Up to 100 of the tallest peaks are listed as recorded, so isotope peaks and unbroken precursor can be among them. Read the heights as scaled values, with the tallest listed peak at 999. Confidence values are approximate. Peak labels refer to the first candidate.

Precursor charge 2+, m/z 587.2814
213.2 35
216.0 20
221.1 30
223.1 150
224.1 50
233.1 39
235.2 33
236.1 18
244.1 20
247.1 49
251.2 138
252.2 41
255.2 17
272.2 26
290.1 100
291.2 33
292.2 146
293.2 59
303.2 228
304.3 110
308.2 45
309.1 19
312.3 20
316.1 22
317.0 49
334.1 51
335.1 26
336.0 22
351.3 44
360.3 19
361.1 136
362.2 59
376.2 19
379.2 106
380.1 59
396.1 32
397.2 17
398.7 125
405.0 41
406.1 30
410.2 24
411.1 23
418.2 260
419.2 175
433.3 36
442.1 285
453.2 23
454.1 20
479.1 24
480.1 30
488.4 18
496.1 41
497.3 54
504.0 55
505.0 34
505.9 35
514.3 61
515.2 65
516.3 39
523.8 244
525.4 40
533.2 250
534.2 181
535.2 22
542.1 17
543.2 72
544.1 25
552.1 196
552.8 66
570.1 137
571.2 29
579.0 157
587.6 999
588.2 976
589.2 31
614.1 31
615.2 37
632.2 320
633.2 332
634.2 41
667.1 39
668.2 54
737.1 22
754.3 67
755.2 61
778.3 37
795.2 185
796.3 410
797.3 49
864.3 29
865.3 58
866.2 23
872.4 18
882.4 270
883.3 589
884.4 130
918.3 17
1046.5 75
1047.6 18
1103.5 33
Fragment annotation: 303.2 y2+ +RK, 418.2 y3+ +D, 533.2 y4+ +D, 632.2 y5+ +V, 795.2 y6+ +Y, 882.4 y7+ +S, 442.1 y7++, 552.1 y9++ +GY, 292.2 b3+ +AGY, 379.2 b4+ +S, 542.1 b5+ +Y, 515.2 y4-H2O+, 778.3 y6-NH3+, 864.3 y7-H2O+, 361.1 b4-H2O+
Leading candidate: AGYSYVDDRK
P(correct): 99%
Competing matches: nothing close
Mods: none; Elemental formula: C51H76N14O18; Theoretical neutral mass: 1172.5462 Da; Backbone bonds with an ion: 7 of 9; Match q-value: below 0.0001; Protein match: Alkaline phosphatase 3 (phoB, P19405); Residues: 211-220; Observed mass: 1172.548 Da; Residues whose order the peaks leave open: G2-Y3, R9-K10

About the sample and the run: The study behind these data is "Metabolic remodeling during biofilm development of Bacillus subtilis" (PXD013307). Sample source (organism): Bacillus subtilis subsp. subtilis NCIB 3610 = ATCC 6051 = DSM 10. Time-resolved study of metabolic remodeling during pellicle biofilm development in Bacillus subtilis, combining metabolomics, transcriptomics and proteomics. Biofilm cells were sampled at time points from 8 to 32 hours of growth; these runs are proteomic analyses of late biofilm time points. Conditions of this sample: strain: NCIB 3610; material: pellicle biofilm cells; time: 28 h. The enzyme used for digestion was trypsin. The fragments were produced by HCD. Fragments were measured at unit resolution, so match them within 0.5 m/z.